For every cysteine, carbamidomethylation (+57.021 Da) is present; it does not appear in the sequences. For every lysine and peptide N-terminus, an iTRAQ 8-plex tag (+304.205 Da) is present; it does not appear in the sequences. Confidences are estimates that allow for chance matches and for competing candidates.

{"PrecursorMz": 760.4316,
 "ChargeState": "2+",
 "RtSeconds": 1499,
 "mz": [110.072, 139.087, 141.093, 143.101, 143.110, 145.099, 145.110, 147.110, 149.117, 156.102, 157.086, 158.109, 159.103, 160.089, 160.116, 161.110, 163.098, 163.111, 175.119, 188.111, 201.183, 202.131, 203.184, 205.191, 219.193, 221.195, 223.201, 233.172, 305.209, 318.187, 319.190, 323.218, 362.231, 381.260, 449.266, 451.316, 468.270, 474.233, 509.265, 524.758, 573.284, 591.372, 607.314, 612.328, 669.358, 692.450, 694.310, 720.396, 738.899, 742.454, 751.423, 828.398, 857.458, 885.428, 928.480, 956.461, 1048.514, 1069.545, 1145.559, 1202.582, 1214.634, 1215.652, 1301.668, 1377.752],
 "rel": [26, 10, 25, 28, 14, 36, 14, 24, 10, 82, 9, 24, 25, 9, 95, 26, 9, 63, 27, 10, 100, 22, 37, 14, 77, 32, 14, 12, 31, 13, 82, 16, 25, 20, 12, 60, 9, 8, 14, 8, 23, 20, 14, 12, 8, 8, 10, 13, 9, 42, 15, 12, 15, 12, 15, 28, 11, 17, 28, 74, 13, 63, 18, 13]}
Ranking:
1. GSYSEGAIK (0.90)
PTMs: only the fixed ones; Elemental formula: C53[13C]14H110N16[15N]2O21; Share of listed intensity explained: 12%; Backbone bonds with an ion: 7 of 8; Source protein: Beta-1,3-glucan-binding protein (C7M84_006714, A0A3R7PKG4)
Peaks accounted for: y1 (451.316) | y4 (692.450) | b1 (362.231) | b2 (449.266) | b3 (612.328) | b5 (828.398) | b6 (885.428) | b7 (956.461) | b8 (1069.545) | prec-H2O²⁺ (751.423)

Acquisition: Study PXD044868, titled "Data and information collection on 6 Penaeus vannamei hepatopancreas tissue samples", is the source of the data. The sample was sourced from Penaeus vannamei. Conditions of this sample: material: hepatopancreas; treatment: white spot syndrome virus infection; time: 12 h post infection. enzyme=trypsin. Spectra were acquired on Q Exactive HF.